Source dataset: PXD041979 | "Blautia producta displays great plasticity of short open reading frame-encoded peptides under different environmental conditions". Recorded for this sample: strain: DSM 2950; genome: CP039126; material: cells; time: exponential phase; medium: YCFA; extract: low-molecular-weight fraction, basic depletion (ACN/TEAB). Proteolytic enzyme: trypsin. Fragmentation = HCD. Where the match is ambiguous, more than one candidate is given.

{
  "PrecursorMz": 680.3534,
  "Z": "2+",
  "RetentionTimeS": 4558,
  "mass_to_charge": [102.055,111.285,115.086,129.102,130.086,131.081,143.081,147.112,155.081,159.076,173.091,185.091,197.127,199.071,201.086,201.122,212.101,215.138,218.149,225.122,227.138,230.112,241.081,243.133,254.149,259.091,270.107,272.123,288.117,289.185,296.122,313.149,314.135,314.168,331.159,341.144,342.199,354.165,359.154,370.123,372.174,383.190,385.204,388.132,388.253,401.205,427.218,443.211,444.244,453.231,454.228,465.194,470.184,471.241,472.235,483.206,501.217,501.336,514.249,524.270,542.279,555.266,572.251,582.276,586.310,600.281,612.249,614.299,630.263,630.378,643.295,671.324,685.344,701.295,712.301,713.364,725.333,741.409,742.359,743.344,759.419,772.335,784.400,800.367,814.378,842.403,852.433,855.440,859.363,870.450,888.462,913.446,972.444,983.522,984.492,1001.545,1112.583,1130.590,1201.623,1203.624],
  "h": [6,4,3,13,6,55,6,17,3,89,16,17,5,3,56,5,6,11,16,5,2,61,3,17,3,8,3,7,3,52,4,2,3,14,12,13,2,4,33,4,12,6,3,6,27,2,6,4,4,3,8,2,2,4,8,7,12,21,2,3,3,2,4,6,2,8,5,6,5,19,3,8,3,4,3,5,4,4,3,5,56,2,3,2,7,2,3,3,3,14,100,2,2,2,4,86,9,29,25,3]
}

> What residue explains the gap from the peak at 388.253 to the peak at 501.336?
The residue matching the gap of 113.083 is leucine or isoleucine (L/I), residue mass 113.084.

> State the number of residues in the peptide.
The peptide has 13 residues.

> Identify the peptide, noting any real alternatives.
* SAAELQ[Deamidated]EELVAAK	0.99

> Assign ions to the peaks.
102.055 is imm. E, 115.086 is int. AA-CO, 129.102 is y1-H2O+, 130.086 is y1-NH3+, 131.081 is a2+, 143.081 is int. AA, 147.112 is y1+, 159.076 is b2+, 173.091 is int. AE-CO, 201.086 is int. AE, 201.122 is y2-NH3+, 212.101 is b3-H2O+, 215.138 is int. EL-CO, 218.149 is y2+, 225.122 is int. EL-H2O, 230.112 is b3+, 241.081 is int. Q[Deamidated]E-H2O, 243.133 is int. EL, 259.091 is int. Q[Deamidated]E, 272.123 is int. AAE, 289.185 is y3+, 314.168 is int. AEL, 331.159 is a4+, 341.144 is b4-H2O+, 342.199 is int. ELV, 354.165 is int. ELQ[Deamidated]-H2O, 359.154 is b4+, 370.123 is int. Q[Deamidated]EE-H2O, 372.174 is int. ELQ[Deamidated], 385.204 is int. AAEL, 388.132 is int. Q[Deamidated]EE, 388.253 is y4+, 443.211 is int. AELQ[Deamidated], 444.244 is a5+, 454.228 is b5-H2O+, 471.241 is int. EELV, 472.235 is b5+, 501.217 is int. ELQ[Deamidated]E, 501.336 is y5+, 630.378 is y6+, 741.409 is y7-H2O+, 759.419 is y7+, 859.363 is b8+, 870.450 is y8-H2O+, 888.462 is y8+, 972.444 is b9+, 1001.545 is y9+, 1112.583 is y10-H2O+, 1130.590 is y10+, 1201.623 is y11+

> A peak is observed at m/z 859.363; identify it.
m/z 859.363 is identified as b8+, representing the first 8 residues (SAAELQEE), charge 1+.

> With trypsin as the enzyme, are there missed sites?
No, none.

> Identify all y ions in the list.
y1, y2, y3, y4, y5, y6, y7, y8, y9, y10 and y11.

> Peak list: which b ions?
b2, b3, b4, b5, b8 and b9.